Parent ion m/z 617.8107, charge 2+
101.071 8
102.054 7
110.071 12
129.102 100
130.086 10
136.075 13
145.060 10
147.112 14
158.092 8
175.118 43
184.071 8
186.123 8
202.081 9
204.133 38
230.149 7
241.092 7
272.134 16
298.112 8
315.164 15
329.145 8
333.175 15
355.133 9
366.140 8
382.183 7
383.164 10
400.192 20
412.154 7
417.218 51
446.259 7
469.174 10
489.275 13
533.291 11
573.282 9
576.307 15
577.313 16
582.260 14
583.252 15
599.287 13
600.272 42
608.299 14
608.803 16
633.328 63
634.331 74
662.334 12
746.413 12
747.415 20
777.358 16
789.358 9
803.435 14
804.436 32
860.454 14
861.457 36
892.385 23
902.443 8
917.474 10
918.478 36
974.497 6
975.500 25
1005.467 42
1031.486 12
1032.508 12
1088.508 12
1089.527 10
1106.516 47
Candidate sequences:
- KTLDDESIEGK	almost certain, 99%
PTMs: none
Chemical formula: C51H87N13O22
Calculated mass: 1233.6089 Da
Share of listed intensity explained: 36%
Bonds covered: 10 of 10
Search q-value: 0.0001
Source protein: LPS-assembly lipoprotein LptE (lptE, Q9KTE8)
Taxon: Vibrio cholerae
Neutral mass: 1233.607 Da
Residues the ladder does not order: none
Labelled peaks:
102.05,immonium E
129.10,y1-H2O
130.09,y1-NH3
147.11,y1
186.12,y2-H2O
204.13,y2
230.15,b2
315.16,y3-H2O
333.18,y3
446.26,y4
533.29,y5
573.28,b5
608.80,precursor-H2O(2+)
662.33,y6
777.36,y7
789.36,b7
892.39,y8
902.44,b8
1005.47,y9
1031.49,b9
1088.51,b10
1106.52,y10

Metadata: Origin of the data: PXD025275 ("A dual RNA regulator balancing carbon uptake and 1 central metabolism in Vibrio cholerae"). The sample derives from Vibrio cholerae O1 biovar El Tor str. N16961. Co-immunoprecipitation proteomics to identify proteins binding the small protein VcdP in Vibrio cholerae. Wild-type cells carrying an empty vector control or a SPA-tagged VcdP over-expression plasmid were pulled down with anti-FLAG antibody, in three replicates each. Anti-FLAG co-immunoprecipitation from mid-log LB cultures; SP3 cleanup, reduction, alkylation, trypsin digestion; nanoLC on Acclaim PepMap C18 (50 cm) coupled to Q Exactive Plus; Proteome Discoverer SequestHT search. Recorded for this sample: material: cell lysate immunoprecipitate; genotype: wild type with SPA-tagged vcdP over-expression plasmid; treatment: anti-FLAG pull-down; medium: LB; time: mid-log phase. Digestion protease: trypsin. The instrument in this experiment was Q Exactive Plus; ions were fragmented by HCD.